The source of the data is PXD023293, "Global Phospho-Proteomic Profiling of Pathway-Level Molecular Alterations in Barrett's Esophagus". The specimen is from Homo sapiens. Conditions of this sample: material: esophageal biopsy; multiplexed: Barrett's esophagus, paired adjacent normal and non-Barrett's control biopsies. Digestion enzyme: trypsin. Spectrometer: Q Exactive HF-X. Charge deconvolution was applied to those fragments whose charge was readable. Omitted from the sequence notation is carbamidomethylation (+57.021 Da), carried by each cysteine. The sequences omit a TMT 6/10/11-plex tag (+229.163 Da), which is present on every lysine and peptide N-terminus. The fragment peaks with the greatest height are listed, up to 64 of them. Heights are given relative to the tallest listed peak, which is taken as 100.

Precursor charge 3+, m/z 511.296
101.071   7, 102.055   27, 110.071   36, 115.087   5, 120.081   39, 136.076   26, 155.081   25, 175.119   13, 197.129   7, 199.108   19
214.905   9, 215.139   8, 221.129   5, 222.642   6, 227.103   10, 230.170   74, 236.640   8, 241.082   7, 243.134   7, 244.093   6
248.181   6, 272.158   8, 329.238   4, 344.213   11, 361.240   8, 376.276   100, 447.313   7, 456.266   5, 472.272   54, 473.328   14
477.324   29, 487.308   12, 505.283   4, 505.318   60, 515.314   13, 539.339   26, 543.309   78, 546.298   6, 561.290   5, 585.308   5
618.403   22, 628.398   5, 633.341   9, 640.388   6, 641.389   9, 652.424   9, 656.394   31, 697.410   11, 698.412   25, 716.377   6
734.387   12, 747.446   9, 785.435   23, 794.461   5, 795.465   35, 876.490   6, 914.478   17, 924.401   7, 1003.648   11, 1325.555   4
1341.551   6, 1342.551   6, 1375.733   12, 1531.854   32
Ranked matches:
  NQAIEELEK | 0.99
Theoretical neutral mass: 1530.8659 Da; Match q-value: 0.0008; Species: Homo sapiens
What each peak is: imm. Q at 101.071, imm. E at 102.055, cleaved tag at 230.170, b1 at 344.213, y1 at 376.276, b2 at 472.272, y2-H2O at 487.308, y2 at 505.318, a3 at 515.314, b3 at 543.309, y3 at 618.403, a4 at 628.398, b4 at 656.394, y4 at 747.446, b5 at 785.435, y5 at 876.490, b6 at 914.478